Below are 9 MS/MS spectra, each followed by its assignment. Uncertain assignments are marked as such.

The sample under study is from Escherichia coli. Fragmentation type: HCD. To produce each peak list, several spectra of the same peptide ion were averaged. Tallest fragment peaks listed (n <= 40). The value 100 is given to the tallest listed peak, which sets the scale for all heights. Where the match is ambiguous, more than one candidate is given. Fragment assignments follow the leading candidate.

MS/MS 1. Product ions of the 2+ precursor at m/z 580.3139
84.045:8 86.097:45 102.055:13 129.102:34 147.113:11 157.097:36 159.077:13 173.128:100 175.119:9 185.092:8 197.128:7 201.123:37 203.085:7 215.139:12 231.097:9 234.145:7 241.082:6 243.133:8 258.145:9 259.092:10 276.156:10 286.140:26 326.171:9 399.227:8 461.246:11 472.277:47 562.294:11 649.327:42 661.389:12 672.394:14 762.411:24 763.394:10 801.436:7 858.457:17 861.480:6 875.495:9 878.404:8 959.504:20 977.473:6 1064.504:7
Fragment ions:
m/z 147.11: y_1 +K
m/z 276.16: y_2 +E
m/z 472.28: y_4 +PV
m/z 672.39: y_6 +SL
m/z 801.44: y_7 +E
m/z 858.46: y_8 +G
m/z 959.50: y_9 +T
m/z 201.12: b_2 +SL
m/z 129.10: y_1-H2O
m/z 258.15: y_2-H2O
m/z 173.13: a_2
m/z 159.08: TG internal
m/z 197.13: PV internal
m/z 215.14: LT internal
m/z 326.17: PVE internal
m/z 84.05: imm. E-H2O
m/z 86.10: imm. L/I
m/z 102.06: imm. E
First choice: SLTGESLPVEK
Certainty: 99%
Lower-ranked matches: none close
Protein: Magnesium-transporting ATPase, P-type 1 (mgtA, P0ABB8) | Taxon: Escherichia coli | Order taken from the database: S1-L2, S6-L7, P8-V9

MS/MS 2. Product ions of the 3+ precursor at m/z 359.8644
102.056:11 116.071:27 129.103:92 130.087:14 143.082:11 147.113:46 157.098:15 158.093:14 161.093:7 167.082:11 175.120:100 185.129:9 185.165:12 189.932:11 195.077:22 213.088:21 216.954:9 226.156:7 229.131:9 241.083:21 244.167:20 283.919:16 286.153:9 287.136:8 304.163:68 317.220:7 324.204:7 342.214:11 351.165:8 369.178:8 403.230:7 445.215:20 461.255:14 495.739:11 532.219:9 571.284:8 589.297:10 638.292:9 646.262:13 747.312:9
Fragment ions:
m/z 147.11: y_1 +K
m/z 129.10: y_1-H2O
m/z 130.09: y_1-NH3
m/z 167.08: b_2-H2O
m/z 157.10: a_2
m/z 102.06: imm. E
First choice: SPTKTETVSK
Certainty: 60%
Lower-ranked matches: YLQGRGVER, 20%

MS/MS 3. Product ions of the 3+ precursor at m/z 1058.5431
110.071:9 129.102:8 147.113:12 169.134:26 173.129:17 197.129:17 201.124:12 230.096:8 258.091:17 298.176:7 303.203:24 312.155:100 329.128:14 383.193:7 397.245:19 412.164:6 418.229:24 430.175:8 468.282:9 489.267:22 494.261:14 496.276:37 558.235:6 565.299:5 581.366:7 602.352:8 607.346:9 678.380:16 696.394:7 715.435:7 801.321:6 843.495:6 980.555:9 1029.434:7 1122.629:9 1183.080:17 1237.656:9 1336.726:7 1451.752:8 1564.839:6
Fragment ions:
m/z 147.11: y_1 +K
m/z 303.20: y_3 +GV
m/z 418.23: y_4 +N[Deamidated]
m/z 489.27: y_5 +A
m/z 602.35: y_6 +I
m/z 715.44: y_7 +L
m/z 843.50: y_8 +Q
m/z 980.56: y_9 +H
m/z 1122.63: y_11 +AA
m/z 1237.66: y_12 +D
m/z 1336.73: y_13 +V
m/z 1451.75: y_14 +D
m/z 1564.84: y_15 +L
m/z 1183.08: y_22^2
m/z 201.12: b_2 +SL
m/z 298.18: b_3 +P
m/z 397.25: b_4 +V
m/z 696.39: b_7 +DIA
m/z 129.10: y_1-H2O
m/z 494.26: b_5-H2O
m/z 607.35: b_6-H2O
m/z 678.38: b_7-H2O
m/z 173.13: a_2
m/z 169.13: PV-CO internal
m/z 197.13: PV internal
m/z 230.10: PC[Carbamidomethyl]-CO internal
m/z 258.09: PC[Carbamidomethyl] internal
m/z 312.16: PVD internal
m/z 329.13: PC[Carbamidomethyl]A internal
m/z 430.18: PC[Carbamidomethyl]AT internal
m/z 496.28: PVDIA internal
m/z 558.24: PC[Carbamidomethyl]ATQ internal
m/z 110.07: imm. H
First choice: SLPVDIALPC[Carbamidomethyl]ATQNELDVDAAHQLIAN[Deamidated]GVK
Certainty: 99%
Lower-ranked matches: none close
Protein: NADP-specific glutamate dehydrogenase (gdhA, P00370) | Taxon: Escherichia coli | Order taken from the database: S1-L2, D5-A7, P9-E15, G28-V29

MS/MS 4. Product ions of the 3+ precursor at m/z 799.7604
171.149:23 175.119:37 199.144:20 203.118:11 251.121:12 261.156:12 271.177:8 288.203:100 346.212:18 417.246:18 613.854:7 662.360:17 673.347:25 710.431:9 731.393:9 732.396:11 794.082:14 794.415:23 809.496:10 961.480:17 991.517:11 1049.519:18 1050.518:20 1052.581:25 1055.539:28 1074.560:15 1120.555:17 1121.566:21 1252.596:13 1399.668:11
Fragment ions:
m/z 175.12: y_1 +R
m/z 288.20: y_2 +L
m/z 417.25: y_3 +E
m/z 961.48: y_9
m/z 1074.56: y_10 +L
m/z 673.35: y_12^2 +RD
m/z 710.43: b_7
m/z 809.50: b_8 +V
m/z 1052.58: b_10 +QD
m/z 662.36: b_12^2 +RD
m/z 1055.54: b_20^2
m/z 271.18: y_2-NH3
m/z 794.08: precursor-NH3^3
m/z 794.42: precursor-NH3^3 isotope
First choice: RVNGGLLVQDRDLGMVGAEELR
Certainty: 90%
Lower-ranked matches: none close
Protein: Bifunctional purine biosynthesis protein PurH (purH, P15639) | Taxon: Escherichia coli | Order taken from the database: R1-L7, Q9-D10, R11-D12, G14-E19

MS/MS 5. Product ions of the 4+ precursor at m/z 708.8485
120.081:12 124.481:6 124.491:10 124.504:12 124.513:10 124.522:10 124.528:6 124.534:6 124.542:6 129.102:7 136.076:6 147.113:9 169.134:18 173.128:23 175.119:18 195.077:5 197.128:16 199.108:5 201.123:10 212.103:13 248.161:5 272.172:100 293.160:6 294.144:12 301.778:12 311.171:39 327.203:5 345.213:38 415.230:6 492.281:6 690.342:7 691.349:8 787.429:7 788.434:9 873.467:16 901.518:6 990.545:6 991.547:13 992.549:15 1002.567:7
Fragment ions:
m/z 147.11: y_1 +K
m/z 873.47: y_8
m/z 201.12: b_2 +SI
m/z 129.10: y_1-H2O
m/z 173.13: a_2
m/z 120.08: imm. F
First choice: SIENFDAMGIHTGDSITVAPAQTLTDK
Certainty: 60%
Lower-ranked matches: none close

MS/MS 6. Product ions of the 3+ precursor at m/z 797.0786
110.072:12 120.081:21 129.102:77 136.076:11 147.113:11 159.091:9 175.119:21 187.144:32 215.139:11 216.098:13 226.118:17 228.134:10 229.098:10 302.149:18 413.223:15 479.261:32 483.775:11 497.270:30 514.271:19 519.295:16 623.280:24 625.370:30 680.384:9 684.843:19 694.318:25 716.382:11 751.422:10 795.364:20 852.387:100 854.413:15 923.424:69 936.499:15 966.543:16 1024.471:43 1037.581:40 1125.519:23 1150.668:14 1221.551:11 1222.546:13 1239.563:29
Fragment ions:
m/z 175.12: y_1 +R
m/z 623.28: y_5
m/z 694.32: y_6 +A
m/z 795.36: y_7 +T
m/z 852.39: y_8 +G
m/z 923.42: y_9 +A
m/z 1024.47: y_10 +T
m/z 1125.52: y_11 +T
m/z 1239.56: y_12 +N
m/z 625.37: b_6
m/z 966.54: b_9 +PMI
m/z 483.78: b_9^2
m/z 1037.58: b_10 +A
m/z 519.30: b_10^2
m/z 1150.67: b_11 +I
m/z 1221.55: y_12-H2O
m/z 1222.55: y_12-NH3
m/z 216.10: NT internal
m/z 226.12: PQ internal
m/z 228.13: IN internal
m/z 229.10: PM internal
m/z 413.22: PMIA internal
m/z 680.38: PQLPMI internal
First choice: SAKPQLPMIAINTTAGTASEMTR
Certainty: 99%
Lower-ranked matches: none close
Protein: Probable alcohol dehydrogenase (yiaY, P37686) | Taxon: Escherichia coli | Order taken from the database: S1-L6, P7-I9, S19-T22

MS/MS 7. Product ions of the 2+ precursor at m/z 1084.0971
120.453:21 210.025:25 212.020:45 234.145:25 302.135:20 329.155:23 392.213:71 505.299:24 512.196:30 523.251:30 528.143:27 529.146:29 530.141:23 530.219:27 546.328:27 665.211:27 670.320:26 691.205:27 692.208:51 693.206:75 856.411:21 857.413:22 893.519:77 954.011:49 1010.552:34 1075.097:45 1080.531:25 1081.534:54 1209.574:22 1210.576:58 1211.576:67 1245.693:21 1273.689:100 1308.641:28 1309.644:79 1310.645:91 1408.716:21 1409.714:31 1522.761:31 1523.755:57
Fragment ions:
m/z 329.16: b_3 +RGD
m/z 1273.69: b_12
m/z 1245.69: a_12
m/z 1075.10: precursor-H2O^2
First choice: RGDYLGATVQVIPHITN[Deamidated]AIK
Certainty: 40%
Lower-ranked matches: RGDYLGATVQ[Deamidated]VIPHITNAIK, 20%

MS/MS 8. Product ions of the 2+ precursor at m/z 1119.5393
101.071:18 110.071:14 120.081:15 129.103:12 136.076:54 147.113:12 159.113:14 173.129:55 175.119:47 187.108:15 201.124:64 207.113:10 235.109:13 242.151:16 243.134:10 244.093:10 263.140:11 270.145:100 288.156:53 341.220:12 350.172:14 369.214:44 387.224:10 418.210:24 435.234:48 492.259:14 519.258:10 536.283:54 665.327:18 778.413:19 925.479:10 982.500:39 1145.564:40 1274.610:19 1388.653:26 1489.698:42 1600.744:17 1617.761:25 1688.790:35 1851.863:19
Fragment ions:
m/z 175.12: y_1 +R
m/z 435.23: y_3 +PY
m/z 536.28: y_4 +T
m/z 665.33: y_5 +E
m/z 778.41: y_6 +L
m/z 925.48: y_7 +F
m/z 982.50: y_8 +G
m/z 1145.56: y_9 +Y
m/z 1274.61: y_10 +E
m/z 1388.65: y_11 +N
m/z 1489.70: y_12 +T
m/z 1617.76: y_13 +Q
m/z 1688.79: y_14 +A
m/z 1851.86: y_15 +Y
m/z 201.12: b_2 +SL
m/z 288.16: b_3 +S
m/z 387.22: b_4 +V
m/z 418.21: y_3-NH3
m/z 519.26: y_4-NH3
m/z 1600.74: y_13-NH3
m/z 270.15: b_3-H2O
m/z 369.21: b_4-H2O
m/z 173.13: a_2
m/z 159.11: SV-CO internal
m/z 187.11: SV internal
m/z 207.11: YA-CO internal
m/z 235.11: YA internal
m/z 243.13: LE internal
m/z 244.09: NE internal
m/z 263.14: VY internal
m/z 350.17: SVY internal
m/z 101.07: imm. Q
m/z 120.08: imm. F
m/z 136.08: imm. Y
First choice: SLSVYAQTNEYGFLETPYR
Certainty: 99%
Lower-ranked matches: none close
Protein: DNA-directed RNA polymerase subunit beta (rpoB, P0A8V2) | Taxon: Escherichia coli | Order taken from the database: S1-L2, P17-Y18

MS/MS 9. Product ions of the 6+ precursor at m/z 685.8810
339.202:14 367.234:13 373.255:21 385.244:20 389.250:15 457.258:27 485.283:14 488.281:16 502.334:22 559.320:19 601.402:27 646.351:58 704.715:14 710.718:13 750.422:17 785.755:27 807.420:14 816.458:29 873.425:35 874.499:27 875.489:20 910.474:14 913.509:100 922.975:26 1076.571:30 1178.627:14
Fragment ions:
m/z 373.26: y_3 +VVR
m/z 488.28: y_4 +D
m/z 559.32: y_5 +A
m/z 646.35: y_6 +S
m/z 816.46: y_8 +GI
m/z 913.51: y_9 +P
m/z 457.26: y_9^2
m/z 1076.57: y_10 +Y
m/z 485.28: b_4
m/z 750.42: b_7 +PPA
m/z 710.72: b_20^3
m/z 785.76: b_22^3 +PQ
m/z 339.20: QPI internal
m/z 367.23: PIGV internal
First choice: RLNTPPAPHGEGELIVHPITPQPIGVVTIYPGISADVVR
Certainty: 90%
Lower-ranked matches: none close
Protein: L-asparaginase 1 (ansA, P0A962) | Taxon: Escherichia coli | Order taken from the database: R1-T4, P5-A7, P8-T20, P21-Q22, P23-I29, G32-I33, V37-R39